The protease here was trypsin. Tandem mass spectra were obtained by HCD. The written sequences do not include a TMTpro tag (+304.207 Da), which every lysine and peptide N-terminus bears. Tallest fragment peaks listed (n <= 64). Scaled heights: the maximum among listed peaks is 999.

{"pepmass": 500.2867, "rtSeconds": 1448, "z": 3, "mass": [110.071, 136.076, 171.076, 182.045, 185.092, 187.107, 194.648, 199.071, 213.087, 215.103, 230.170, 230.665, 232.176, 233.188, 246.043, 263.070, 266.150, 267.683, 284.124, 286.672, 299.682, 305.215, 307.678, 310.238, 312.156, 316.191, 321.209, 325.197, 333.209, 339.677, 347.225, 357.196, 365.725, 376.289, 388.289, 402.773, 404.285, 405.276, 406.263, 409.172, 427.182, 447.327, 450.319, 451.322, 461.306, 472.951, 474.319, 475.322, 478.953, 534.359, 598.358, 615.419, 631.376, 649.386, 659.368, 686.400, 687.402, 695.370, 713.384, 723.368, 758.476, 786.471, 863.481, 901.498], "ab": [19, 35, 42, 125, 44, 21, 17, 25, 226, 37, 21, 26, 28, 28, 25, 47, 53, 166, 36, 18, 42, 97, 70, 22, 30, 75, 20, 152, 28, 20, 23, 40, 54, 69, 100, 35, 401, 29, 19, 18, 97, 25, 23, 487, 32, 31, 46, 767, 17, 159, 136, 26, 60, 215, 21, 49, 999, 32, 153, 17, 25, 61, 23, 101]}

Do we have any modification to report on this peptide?
Yes, it is modified: oxidation on M7.

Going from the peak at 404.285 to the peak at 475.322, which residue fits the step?
The difference is 71.037, which corresponds to alanine (A), residue mass 71.037.

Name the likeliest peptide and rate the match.
VAPDVDM(ox)K (0.99)

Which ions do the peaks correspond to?
b4 687.402
b2 475.322
y1 451.322
b1 404.285
int(PD) 213.087
y3-CH4SO 649.386
y2-CH4SO++ 267.683
y2-CH4SO 534.359
y3 713.384
y3-CH4SO++ 325.197
y2 598.358
b6 901.498
int(PDVD) 427.182
intact tag 305.215
a1 376.289
b5 786.471
int(DM(ox)) 263.070
int(PD-CO) 185.092
y2++ 299.682
y3++ 357.196
int(DV) 215.103
int(APD) 284.124
y3-H2O 695.370
int(PDV) 312.156
a5 758.476
a2 447.327
y5-CH4SO 863.481
int(DV-CO) 187.107
precursor-CH4SO+++ 478.953

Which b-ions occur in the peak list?
b1, b2, b4, b5 and b6.

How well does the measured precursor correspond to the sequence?
The theoretical value, m/z 500.2859, yields a relative error of +1.6 ppm.

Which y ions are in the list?
y1, y2 and y3.

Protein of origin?
Aminoacylase-1 (Acy1, Q99JW2), residues 277 to 284.